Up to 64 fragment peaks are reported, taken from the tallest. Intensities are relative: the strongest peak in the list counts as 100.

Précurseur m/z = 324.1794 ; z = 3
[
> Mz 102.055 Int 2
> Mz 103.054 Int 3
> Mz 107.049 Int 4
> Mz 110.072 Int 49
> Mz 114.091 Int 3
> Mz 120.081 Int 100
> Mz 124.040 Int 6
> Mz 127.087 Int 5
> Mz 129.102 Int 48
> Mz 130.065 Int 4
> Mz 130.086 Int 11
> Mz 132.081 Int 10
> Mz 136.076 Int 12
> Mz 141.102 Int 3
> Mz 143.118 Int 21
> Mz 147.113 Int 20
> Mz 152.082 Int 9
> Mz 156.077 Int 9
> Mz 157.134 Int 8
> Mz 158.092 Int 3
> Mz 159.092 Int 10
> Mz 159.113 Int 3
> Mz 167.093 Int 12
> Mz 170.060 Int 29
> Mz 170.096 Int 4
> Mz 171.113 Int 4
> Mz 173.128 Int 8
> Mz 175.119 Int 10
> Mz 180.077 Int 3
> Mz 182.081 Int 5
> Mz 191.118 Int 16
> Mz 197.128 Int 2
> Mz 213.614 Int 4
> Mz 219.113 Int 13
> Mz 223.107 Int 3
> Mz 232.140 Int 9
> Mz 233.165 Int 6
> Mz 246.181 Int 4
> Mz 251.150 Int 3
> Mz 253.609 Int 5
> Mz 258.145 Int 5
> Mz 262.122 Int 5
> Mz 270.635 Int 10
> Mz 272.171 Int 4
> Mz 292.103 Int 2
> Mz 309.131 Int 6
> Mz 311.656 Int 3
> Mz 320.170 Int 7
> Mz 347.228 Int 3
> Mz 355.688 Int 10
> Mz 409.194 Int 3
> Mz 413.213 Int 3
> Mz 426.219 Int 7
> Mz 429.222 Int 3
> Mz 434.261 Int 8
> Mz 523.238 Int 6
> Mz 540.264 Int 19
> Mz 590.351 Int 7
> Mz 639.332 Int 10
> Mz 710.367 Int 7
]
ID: IFAVNH[Carbamidomethyl]GR
Conf.: 90%
Mass error: +2.0 ppm
Share of listed intensity explained: 54%
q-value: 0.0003
Protein: Fibronectin (FN1, Q28377)
Organism: Equus caballus
Neutral mass: 969.516 Da
Order taken from the database: none
Matched peaks: imm(F) (120.081), imm(H) (110.072), internal AV-CO (143.118), y4 (540.264), internal FA-CO (191.118), internal FA (219.113), y1 (175.119), y5 (639.332), y6^2 (355.688), y4^2 (270.635), y2 (232.140), y6 (710.367), y3 (426.219), y5^2 (320.170), y4-NH3 (523.238), a2 (233.165), internal NH[Carbamidomethyl] (309.131), y4-NH3^2 (262.122), internal AV (171.113), y3^2 (213.614), y7^2 (429.222), y5-NH3^2 (311.656), y1-NH3 (158.092), y3-NH3 (409.194)

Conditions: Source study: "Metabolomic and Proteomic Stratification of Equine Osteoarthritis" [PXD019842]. The sample was sourced from Equus caballus. Recorded for this sample: material: synovial fluid; extract: ProteoMiner depleted. For digestion, trypsin was used. Note that the instrument was Q Exactive.